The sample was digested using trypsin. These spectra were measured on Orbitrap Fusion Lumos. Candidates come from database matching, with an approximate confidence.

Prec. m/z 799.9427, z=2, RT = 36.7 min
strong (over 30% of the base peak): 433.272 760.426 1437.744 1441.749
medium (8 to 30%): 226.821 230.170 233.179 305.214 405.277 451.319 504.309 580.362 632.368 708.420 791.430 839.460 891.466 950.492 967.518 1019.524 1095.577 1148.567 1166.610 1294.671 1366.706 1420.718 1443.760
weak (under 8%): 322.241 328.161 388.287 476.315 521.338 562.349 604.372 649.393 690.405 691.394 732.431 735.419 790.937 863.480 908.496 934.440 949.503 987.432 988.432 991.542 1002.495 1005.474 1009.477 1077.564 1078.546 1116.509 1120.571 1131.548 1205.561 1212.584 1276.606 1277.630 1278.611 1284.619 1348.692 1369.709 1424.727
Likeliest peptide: [TMTpro]-QAQQMQEK[TMTpro] (confidence 99%)
Calculated monoisotopic mass: 1597.8743 Da; Precursor mass error: -2.2 ppm; Bonds covered: 7 of 7; Residues the ladder does not order: none
Interpreted peaks:
ion	m/z
b1	433.272
b4	760.426
y1	451.319
b3	632.368
y4	839.460
y7	1166.610
b5	891.466
b2	504.309
b6	1019.524
parent-NH3(2+)	791.430
b7	1148.567
y3	708.420
y2	580.362
y5	967.518
cleaved tag	305.214
y6	1095.577
y5-NH3	950.492
a1	405.277
a3	604.372
a4	732.431
y3-NH3	691.394
y6-NH3	1078.546
a2	476.315
parent-H2O(2+)	790.937
a7	1120.571
y5-H2O	949.503
y3-H2O	690.405
b7-NH3	1131.548
int. AQQ	328.161
y6-H2O	1077.564
b6-NH3	1002.495
y2-H2O	562.349